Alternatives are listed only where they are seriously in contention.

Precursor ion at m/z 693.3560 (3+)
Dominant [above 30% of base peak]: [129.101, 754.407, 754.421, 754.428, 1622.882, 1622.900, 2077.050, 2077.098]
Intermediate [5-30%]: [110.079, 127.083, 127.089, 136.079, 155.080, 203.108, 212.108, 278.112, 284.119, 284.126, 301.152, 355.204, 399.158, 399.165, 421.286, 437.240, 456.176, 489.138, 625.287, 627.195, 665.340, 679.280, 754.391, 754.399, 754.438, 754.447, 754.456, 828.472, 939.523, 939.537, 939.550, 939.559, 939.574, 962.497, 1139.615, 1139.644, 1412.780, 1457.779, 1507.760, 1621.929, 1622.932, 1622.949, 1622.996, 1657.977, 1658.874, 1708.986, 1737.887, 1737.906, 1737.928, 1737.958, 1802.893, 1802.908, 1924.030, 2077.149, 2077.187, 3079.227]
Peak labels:
1622.882	y(17)
754.421	y(8)
939.537	y(10)
155.080	b(2)
1737.906	y(18)
456.176	b(5)
962.497	y(20)^2
1139.644	y(12)
301.152	y(4)
127.089	a(2)
Call: GPGEDPLSADSLGKPTRVPGGA
Assignment confidence: 0.90
Modifications: none
Chemical formula: C88H144N26O32
Intensity explained: 18%
Backbone bonds with an ion: 7 of 21
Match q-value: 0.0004
Protein: Phosphatidylinositol-3,5-bisphosphate 3-phosphatase MTMR3 (MTMR3, Q13615)
Protein positions: 655-676
Order not shown by the fragments: G1-P2, G3-E4, P6-D10, S11-L12, G13-K14, P15-V18, P19-A22

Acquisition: The origin of the sample is Homo sapiens. Sample conditions: run type: fraction series; strain: IHW09090; material: HLA-homozygous B lymphoblastoid cells; medium: RPMI with 15% fetal bovine serum and sodium pyruvate; extract: HLA-DQ-bound peptides (SPVL3 antibody affinity eluate); fraction: RP-HPLC fraction 20. No protease step here; the peptides were measured undigested. Acquisition was done on TripleTOF 5600.